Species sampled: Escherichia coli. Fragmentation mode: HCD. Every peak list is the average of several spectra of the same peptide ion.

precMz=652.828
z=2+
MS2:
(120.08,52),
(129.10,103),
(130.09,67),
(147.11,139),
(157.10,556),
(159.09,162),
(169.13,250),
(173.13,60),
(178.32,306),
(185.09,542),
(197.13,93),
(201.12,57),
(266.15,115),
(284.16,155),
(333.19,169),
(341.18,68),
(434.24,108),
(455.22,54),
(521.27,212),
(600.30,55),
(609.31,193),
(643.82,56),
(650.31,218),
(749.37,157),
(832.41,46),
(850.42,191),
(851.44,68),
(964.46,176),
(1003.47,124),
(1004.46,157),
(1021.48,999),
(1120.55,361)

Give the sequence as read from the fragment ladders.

Neutral mass 1303.641 Da (precursor m/z 652.828, 2+).

y ions read from the C-terminal end; the starting point is water plus a proton (19.018):
y1 147.11: +128.09 = K
y2 333.19: +186.08 = W
y3 434.24: +101.05 = T
y4 521.27: +87.03 = S
y5 650.31: +129.04 = E
y6 749.37: +99.06 = V
y7 850.42: +101.05 = T
y8 964.46: +114.04 = N
y9 1021.48: +57.02 = G
y10 1120.55: +99.07 = V
MH+ exceeds the last y ion by 184.10, corresponding to a gap that fits P + S (order open)

With a proton (1.007) as the starting point, the b ladder from the N-terminus reads:
b2 185.09: +184.08 = a gap that fits P + S (order open)
b3 284.16: +99.07 = V
b4 341.18: +57.02 = G
b5 455.22: +114.04 = N

The steps fix {184.08}VGNTVESTWK, where a mass stands for residues that they leave open.

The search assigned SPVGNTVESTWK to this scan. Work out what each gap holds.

SP weighs 184.085, for the gap of 184.08.
The whole peptide comes to 1303.641 Da, against 1303.641 measured.

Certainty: firm, 99%
Interpreted peaks: y1-18 = 129.10, y1-17 = 130.09, y1 = 147.11, a2 = 157.10, imm(W) = 159.09, internal-PV-28 = 169.13, internal-TV-28 = 173.13, b2 = 185.09, internal-PV = 197.13, internal-TV = 201.12, b3-18 = 266.15, b3 = 284.16, y2 = 333.19, b4 = 341.18, y3 = 434.24, b5 = 455.22, y4 = 521.27, y11-18^2+ = 600.30, y11^2+ = 609.31, parent-18^2+ = 643.82, y5 = 650.31, y6 = 749.37, y7-18 = 832.41, y7 = 850.42, y7 isotope = 851.44, y8 = 964.46, y9-18 = 1003.47, y9-17 = 1004.46, y9 = 1021.48, y10 = 1120.55